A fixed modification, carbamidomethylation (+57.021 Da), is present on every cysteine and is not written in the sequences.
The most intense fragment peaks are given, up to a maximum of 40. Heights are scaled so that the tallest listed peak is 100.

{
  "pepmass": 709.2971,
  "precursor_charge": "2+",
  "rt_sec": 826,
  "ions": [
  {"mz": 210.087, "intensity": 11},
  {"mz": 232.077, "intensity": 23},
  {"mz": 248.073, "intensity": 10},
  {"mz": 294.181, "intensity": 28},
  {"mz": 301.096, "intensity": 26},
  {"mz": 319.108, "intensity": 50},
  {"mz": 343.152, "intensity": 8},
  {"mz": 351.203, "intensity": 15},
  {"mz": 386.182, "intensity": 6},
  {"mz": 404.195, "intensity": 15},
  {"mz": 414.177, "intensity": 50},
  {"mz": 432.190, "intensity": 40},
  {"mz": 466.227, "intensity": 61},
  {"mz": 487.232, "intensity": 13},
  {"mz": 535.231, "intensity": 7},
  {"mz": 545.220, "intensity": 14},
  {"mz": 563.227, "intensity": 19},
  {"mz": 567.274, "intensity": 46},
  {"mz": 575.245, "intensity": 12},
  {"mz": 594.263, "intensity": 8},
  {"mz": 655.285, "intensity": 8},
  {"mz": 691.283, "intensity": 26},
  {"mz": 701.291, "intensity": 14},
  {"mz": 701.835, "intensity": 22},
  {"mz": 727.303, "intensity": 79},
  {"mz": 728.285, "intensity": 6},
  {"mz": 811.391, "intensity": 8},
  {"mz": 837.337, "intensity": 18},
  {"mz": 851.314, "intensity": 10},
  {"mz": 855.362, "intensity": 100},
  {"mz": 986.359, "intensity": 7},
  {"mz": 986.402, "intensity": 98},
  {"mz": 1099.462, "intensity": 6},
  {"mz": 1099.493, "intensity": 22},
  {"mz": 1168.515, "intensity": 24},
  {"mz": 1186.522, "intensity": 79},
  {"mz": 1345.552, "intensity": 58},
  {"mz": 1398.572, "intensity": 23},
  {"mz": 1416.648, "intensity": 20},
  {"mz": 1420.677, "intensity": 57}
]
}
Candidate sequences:
#1 ACSIMQCTDGFK, secure
Elemental formula: C57H92N16O20S3
Monoisotopic mass: 1416.5836 Da
Precursor mass error: -2.8 ppm
Cleavages seen: 9 of 11
Organism: Akkermansia muciniphila
Neutral mass: 1416.580 Da
Fragment matches: y2 +FK = 294.181; y3 +G = 351.203; y4 +D = 466.227; y5 +T = 567.274; y6 +C = 727.303; y7 +Q = 855.362; y8 +M = 986.402; y9 +I = 1099.493; y10 +S = 1186.522; b2 +AC = 232.077; b3 +S = 319.108; b4 +I = 432.190; b5 +M = 563.227; b6 +Q = 691.283; b7 +C = 851.314; y10-H2O = 1168.515; b3-H2O = 301.096; b4-H2O = 414.177; b5-H2O = 545.220; a4 = 404.195; a5 = 535.231

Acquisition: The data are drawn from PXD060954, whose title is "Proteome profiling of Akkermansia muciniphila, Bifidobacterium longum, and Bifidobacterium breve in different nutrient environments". The sample comes from Akkermansia muciniphila ATCC BAA-835. Recorded for this sample: strain: ATCC BAA-835; treatment: monoculture; medium: BHI base medium; material: cell pellet; time: 24 h. The digest was prepared with trypsin. Measured on timsTOF Pro.